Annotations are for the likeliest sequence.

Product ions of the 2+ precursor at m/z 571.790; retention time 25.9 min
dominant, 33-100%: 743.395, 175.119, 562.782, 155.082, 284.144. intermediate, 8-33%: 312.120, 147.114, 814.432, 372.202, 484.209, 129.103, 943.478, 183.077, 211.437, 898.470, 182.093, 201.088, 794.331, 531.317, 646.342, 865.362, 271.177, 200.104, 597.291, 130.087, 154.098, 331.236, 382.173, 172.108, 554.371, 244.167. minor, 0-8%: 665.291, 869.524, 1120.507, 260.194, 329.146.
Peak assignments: 147.114 (y1); 260.194 (y2); 331.236 (y3); 531.317 (y5); 646.342 (y6); 743.395 (y7); 372.202 (y7^2); 814.432 (y8); 943.478 (y9); 200.104 (b2); 329.146 (b3); 129.103 (y1-H2O); 130.087 (y1-NH3); 182.093 (b2-H2O); 183.077 (b2-NH3); 312.120 (b3-NH3); 382.173 (b4-H2O); 665.291 (b7-H2O); 794.331 (b8-H2O); 865.362 (b9-H2O); 172.108 (a2); 562.782 (parent-H2O^2); 201.088 (int. AE); 484.209 (int. PDAEA); 597.291 (int. PDAEAL)
Sequences that fit:
* QAEAPDAEALK, probability 0.99
Modified residues: none
Elemental formula: C48H79N13O19
Intensity explained: 71%
Bond coverage: 8 of 10
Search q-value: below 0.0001
Residues the ladder does not order: Q1-A2, A7-E8

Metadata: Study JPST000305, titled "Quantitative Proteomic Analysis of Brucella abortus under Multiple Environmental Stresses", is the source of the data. Sampled organism(s): Brucella abortus. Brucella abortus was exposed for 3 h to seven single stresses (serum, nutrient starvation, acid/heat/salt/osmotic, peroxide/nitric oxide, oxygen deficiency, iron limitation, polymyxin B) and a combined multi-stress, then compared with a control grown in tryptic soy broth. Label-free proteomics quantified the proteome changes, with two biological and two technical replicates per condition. The sample: strain: 104-M; material: cells. Protease: trypsin. Run on Q Exactive.